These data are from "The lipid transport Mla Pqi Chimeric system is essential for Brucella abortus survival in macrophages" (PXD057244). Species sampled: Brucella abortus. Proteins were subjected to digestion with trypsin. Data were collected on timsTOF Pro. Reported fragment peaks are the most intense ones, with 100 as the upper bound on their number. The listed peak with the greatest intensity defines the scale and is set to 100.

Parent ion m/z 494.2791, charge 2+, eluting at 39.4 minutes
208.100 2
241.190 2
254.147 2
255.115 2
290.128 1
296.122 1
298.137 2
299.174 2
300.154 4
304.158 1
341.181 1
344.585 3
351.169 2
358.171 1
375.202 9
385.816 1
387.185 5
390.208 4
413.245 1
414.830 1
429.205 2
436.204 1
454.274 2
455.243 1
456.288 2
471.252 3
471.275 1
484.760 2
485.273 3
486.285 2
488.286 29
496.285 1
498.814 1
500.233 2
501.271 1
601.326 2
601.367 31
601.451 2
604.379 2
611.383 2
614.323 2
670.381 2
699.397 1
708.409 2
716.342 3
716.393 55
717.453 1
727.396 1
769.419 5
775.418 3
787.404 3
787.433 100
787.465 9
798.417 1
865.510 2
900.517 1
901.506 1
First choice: SLADLLAER (99%)
PTMs: none
Elemental formula: C42H74N12O15
Monoisotopic mass: 986.5397 Da
Precursor error: +4.0 ppm
Explained intensity: 75%
Bonds covered: 7 of 8
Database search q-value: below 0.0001
Organism: Brucella abortus
Neutral mass: 986.544 Da
Residues the ladder does not order: E8-R9
Marked peaks: 254.147: b3-H2O | 300.154: LAD internal | 304.158: y2 | 358.171: y3-NH3 | 375.202: y3 | 387.185: b4 | 471.252: y4-NH3 | 485.273: prec-H2O^2 | 488.286: y4 | 601.367: y5 | 716.393: y6 | 769.419: y7-H2O | 787.433: y7 | 900.517: y8